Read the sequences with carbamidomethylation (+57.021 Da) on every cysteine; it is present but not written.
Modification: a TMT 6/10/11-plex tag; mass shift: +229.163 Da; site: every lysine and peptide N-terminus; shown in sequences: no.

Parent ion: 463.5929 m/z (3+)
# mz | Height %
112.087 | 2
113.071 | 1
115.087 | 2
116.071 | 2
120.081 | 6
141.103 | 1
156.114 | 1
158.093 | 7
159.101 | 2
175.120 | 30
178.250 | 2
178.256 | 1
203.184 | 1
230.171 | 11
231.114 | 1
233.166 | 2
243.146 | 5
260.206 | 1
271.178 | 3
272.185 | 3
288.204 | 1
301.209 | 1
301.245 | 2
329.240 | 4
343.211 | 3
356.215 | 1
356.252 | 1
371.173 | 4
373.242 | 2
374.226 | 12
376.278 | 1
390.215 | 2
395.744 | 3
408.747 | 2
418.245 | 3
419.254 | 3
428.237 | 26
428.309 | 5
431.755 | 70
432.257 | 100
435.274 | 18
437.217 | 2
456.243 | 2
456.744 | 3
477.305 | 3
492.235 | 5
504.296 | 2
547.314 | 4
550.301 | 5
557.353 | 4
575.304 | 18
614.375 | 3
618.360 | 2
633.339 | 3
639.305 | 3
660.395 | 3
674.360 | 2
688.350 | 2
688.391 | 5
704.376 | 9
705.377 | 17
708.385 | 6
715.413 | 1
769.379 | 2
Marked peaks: 112.087 -> immonium R-NH3, 158.093 -> y1-NH3, 175.120 -> y1, 230.171 -> whole tag, 271.178 -> y2-NH3, 288.204 -> y2, 456.744 -> y9-NH3 2+, 618.360 -> y6, 674.360 -> b4, 715.413 -> y7
Best match: ETDVPAASTIR 0.90
Mods: only the fixed ones | Chemical formula: C56[13C]4H102N15[15N]O21 | Theoretical neutral mass: 1387.7510 Da | Bonds covered: 4 of 10 | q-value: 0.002 | Species: Desulfitobacterium hafniense

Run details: Species of origin: Desulfitobacterium hafniense DCB-2. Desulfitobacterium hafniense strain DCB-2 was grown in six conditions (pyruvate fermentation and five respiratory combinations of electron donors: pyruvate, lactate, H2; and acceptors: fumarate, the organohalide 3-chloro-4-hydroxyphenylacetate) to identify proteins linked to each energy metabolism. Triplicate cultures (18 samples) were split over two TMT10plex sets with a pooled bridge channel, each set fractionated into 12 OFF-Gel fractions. Recorded for this sample: strain: DCB-2; material: cells; extract: OFF-Gel peptide fraction; fraction: 01. The peptides result from digestion with trypsin. Setup: Orbitrap Fusion Lumos, HCD.